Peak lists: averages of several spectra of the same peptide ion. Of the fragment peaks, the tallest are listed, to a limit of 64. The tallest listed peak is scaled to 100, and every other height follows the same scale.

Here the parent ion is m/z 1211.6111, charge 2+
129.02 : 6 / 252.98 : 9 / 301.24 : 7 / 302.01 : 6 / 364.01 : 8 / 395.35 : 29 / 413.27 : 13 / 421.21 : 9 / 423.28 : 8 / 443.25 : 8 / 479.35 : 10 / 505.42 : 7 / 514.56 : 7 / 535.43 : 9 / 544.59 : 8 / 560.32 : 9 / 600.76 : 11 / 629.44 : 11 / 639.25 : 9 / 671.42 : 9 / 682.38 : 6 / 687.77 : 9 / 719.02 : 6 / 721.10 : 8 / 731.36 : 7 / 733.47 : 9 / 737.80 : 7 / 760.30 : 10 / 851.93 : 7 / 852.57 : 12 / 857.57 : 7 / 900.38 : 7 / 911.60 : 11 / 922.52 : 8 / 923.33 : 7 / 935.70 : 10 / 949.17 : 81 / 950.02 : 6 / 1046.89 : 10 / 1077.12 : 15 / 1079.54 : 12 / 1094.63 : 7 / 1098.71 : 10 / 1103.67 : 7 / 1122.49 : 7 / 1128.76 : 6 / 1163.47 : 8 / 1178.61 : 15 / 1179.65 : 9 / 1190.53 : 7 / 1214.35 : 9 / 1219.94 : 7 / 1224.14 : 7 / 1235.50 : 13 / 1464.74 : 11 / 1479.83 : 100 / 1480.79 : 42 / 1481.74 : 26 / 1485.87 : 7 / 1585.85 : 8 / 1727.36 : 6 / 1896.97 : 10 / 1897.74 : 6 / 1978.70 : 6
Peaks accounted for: 949.17 = y17^2, 395.35 = b4-H2O, 413.27 = b4, 1896.97 = y17, 560.32 = y4, 423.28 = y3, 851.93 = y15^2, 900.38 = y16^2, 857.57 = b8, 1103.67 = y20-H2O^2
Candidate: Q[-17.0265]SITLPPHLDTGSSNFALHTFR
Conf.: fairly high, 90%
Modified residues: cyclisation to pyroglutamate on Q1
Theoretical neutral mass: 2421.2077 Da
Share of listed intensity explained: 23%
Protein's organism: Escherichia coli
Residues whose order the peaks leave open: Q1-T4, L9-L18, T20-R22

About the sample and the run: Species of origin: Escherichia coli. Fragmentation method: HCD. Fragments were measured at unit resolution, so match them within 0.5 m/z.